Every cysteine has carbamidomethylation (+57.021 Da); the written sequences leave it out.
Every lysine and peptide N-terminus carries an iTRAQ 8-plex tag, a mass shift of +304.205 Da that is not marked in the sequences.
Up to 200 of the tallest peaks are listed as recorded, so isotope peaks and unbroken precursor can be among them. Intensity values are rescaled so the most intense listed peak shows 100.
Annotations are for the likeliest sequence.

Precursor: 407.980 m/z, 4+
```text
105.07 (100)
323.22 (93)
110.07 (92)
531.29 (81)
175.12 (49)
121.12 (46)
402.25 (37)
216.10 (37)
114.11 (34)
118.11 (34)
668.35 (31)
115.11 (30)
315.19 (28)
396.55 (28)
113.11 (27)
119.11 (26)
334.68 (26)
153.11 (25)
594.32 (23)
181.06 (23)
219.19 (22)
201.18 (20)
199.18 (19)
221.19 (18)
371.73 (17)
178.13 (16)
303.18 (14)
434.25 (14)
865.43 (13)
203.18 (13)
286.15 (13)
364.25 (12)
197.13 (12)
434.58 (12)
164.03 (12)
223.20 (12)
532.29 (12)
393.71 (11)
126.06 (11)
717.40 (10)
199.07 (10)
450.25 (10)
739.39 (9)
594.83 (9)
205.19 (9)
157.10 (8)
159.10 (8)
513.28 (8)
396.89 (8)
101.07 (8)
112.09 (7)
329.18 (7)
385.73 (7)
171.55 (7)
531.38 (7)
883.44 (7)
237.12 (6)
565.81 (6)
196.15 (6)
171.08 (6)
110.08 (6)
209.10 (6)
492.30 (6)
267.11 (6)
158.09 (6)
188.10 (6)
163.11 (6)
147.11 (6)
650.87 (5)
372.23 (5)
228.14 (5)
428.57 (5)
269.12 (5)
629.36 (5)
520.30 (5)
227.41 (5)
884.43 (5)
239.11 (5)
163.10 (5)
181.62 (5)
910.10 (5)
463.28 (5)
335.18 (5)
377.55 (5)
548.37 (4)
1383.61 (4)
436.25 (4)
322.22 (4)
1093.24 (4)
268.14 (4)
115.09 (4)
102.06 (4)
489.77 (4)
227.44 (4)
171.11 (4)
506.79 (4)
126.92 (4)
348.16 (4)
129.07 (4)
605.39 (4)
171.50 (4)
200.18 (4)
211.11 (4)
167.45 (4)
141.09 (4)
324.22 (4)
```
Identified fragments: 175.12 y1 +R, 303.18 y2 +Q, 402.25 y3 +V, 531.29 y4 +E, 668.35 y5 +H, 334.68 y5²⁺, 739.39 y6 +A, 883.44 y8 +GS, 158.09 y1-NH3, 286.15 y2-NH3, 513.28 y4-H2O, 865.43 y8-H2O, 489.77 y9-H2O²⁺, 605.39 a3, 216.10 internal GSA, 329.18 internal LGSA, 101.07 Imm-Q, 102.06 Imm-E, 110.07 Imm-H, 112.09 Imm-R-NH3, 113.11 reporter ion, 114.11 reporter ion, 115.11 reporter ion, 118.11 reporter ion, 119.11 reporter ion, 121.12 reporter ion, 335.18 y5²⁺ isotope, 532.29 y4 isotope
Peptide candidates:
- SQLLGSAHEVQR 99%
Monoisotopic mass: 1627.8949 Da
Bonds covered: 7 of 11
Order taken from the database: S1-L4, G5-S6

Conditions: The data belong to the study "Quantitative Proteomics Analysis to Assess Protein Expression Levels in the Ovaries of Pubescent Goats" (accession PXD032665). Sample organism: Capra hircus. Conditions of this sample: strain: Anhui white goat; material: ovary; itraq mix: prepubertal and pubertal ovaries. Digestion enzyme: trypsin. The instrument was Q Exactive HF.